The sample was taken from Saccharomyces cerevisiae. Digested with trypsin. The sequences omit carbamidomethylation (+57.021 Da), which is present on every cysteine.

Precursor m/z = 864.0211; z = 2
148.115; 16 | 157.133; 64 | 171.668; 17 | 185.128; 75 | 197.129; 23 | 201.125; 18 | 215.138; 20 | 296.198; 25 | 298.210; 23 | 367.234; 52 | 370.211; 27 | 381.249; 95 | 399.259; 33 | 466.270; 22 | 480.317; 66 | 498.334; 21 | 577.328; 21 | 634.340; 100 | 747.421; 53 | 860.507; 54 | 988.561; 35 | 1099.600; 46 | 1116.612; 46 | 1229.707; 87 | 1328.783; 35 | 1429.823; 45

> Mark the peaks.
a2: 157.133
b2: 185.128
internal-IT-H2O: 197.129
internal-TV: 201.125
internal-IT: 215.138
b3: 298.210
internal-LQQ: 370.211
b4-H2O: 381.249
b4: 399.259
b5-H2O: 480.317
b5: 498.334
y5: 577.328
y6: 634.340
y7: 747.421
y8: 860.507
y9: 988.561
y10-NH3: 1099.600
y10: 1116.612
y11: 1229.707
y12: 1328.783
y13: 1429.823

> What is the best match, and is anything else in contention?
1. AIITVLQQLLGSTIEK [99%]

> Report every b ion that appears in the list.
b2, b3, b4 and b5.